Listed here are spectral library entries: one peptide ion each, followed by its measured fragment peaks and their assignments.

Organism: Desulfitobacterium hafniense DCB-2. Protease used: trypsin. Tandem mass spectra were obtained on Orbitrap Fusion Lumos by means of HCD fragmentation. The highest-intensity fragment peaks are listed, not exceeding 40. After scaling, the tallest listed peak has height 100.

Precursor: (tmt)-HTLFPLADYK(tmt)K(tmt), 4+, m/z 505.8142
    mass_to_charge = 178.251 h = 100.00
    mass_to_charge = 230.172 h = 98.34 id = intact tag
    mass_to_charge = 120.082 h = 70.61 id = imm. F
    mass_to_charge = 581.366 h = 57.18 id = b3
    mass_to_charge = 468.281 h = 52.93 id = b2
    mass_to_charge = 646.907 h = 48.22 id = y7++
    mass_to_charge = 448.806 h = 47.78 id = y3++
    mass_to_charge = 496.283 h = 45.53
    mass_to_charge = 272.151 h = 43.95
    mass_to_charge = 541.838 h = 41.26 id = y5++
    mass_to_charge = 367.232 h = 36.50 id = b1
    mass_to_charge = 376.278 h = 34.69 id = y1
    mass_to_charge = 183.150 h = 34.40 id = internal PL-CO
    mass_to_charge = 248.645 h = 28.81
    mass_to_charge = 728.434 h = 27.95 id = b4
    mass_to_charge = 277.189 h = 24.08
    mass_to_charge = 527.289 h = 23.66
    mass_to_charge = 598.882 h = 23.35 id = y6++ iso1
    mass_to_charge = 598.381 h = 22.92 id = y6++
    mass_to_charge = 450.270 h = 21.37 id = b2-H2O
    mass_to_charge = 555.285 h = 21.00
    mass_to_charge = 424.253 h = 20.12
    mass_to_charge = 1135.678 h = 18.26
    mass_to_charge = 490.288 h = 15.95
    mass_to_charge = 638.364 h = 15.88
    mass_to_charge = 739.479 h = 15.12
    mass_to_charge = 548.279 h = 14.94
    mass_to_charge = 562.854 h = 14.21
    mass_to_charge = 738.475 h = 12.93
    mass_to_charge = 176.161 h = 12.61
    mass_to_charge = 925.543 h = 12.24
    mass_to_charge = 433.300 h = 12.00
    mass_to_charge = 136.077 h = 11.76 id = imm. Y
    mass_to_charge = 1137.682 h = 11.40
    mass_to_charge = 116.071 h = 11.33
    mass_to_charge = 211.146 h = 10.55 id = internal PL
    mass_to_charge = 110.072 h = 10.46 id = imm. H
    mass_to_charge = 534.348 h = 10.32
    mass_to_charge = 574.333 h = 10.15
    mass_to_charge = 268.183 h = 10.06
Confidence: very high